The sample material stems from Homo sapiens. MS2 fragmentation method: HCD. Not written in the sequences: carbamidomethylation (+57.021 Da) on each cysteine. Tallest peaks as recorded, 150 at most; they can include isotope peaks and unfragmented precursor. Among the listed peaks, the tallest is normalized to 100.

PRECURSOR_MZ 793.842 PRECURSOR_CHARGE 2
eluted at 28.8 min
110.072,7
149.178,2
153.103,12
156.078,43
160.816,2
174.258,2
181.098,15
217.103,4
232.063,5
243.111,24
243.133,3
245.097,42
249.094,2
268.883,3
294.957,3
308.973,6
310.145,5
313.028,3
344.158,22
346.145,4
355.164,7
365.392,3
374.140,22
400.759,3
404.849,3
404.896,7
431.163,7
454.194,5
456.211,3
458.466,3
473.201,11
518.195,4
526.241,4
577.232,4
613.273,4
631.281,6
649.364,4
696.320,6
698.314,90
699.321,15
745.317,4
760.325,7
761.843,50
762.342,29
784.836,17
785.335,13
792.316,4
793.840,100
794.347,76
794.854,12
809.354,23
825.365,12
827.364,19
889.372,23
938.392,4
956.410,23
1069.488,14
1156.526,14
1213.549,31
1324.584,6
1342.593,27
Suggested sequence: PM[+15.9949]EGSLEEPQETSH
Confidence: 99%
Competing matches: none in contention
Modifications: oxidation on M2
Theoretical neutral mass: 1585.6566 Da
Share of listed intensity explained: 92%
Bond coverage: 12 of 13
From protein: Regulator of nonsense transcripts 3A (UPF3A, Q9H1J1)
Neutral mass: 1585.669 Da
Assigned peaks:
156.078 → y1
243.111 → y2
344.158 → y3
473.201 → y4
698.314 → y6
827.364 → y7
956.410 → y8
1069.488 → y9
1156.526 → y10
1213.549 → y11
1342.593 → y12
745.317 → y13++
245.097 → b2
374.140 → b3
431.163 → b4
518.195 → b5
631.281 → b6
760.325 → b7
889.372 → b8
809.354 → y7-H2O
938.392 → y8-H2O
526.241 → y9-H2O++
1324.584 → y12-H2O
181.098 → b2-CH4SO
310.145 → b3-CH4SO
454.194 → b5-CH4SO
613.273 → b6-H2O
696.320 → b7-CH4SO
825.365 → b8-CH4SO
217.103 → a2
346.145 → a3
761.843 → p-CH4SO++
784.836 → p-H2O++
793.840 → p++
355.164 → EPQ internal
456.211 → PQET internal
110.072 → Imm-H
699.321 → y6 13C
762.342 → p-CH4SO++ 13C
785.335 → p-H2O++ 13C
794.347 → p++ 13C
794.854 → p++ 13C2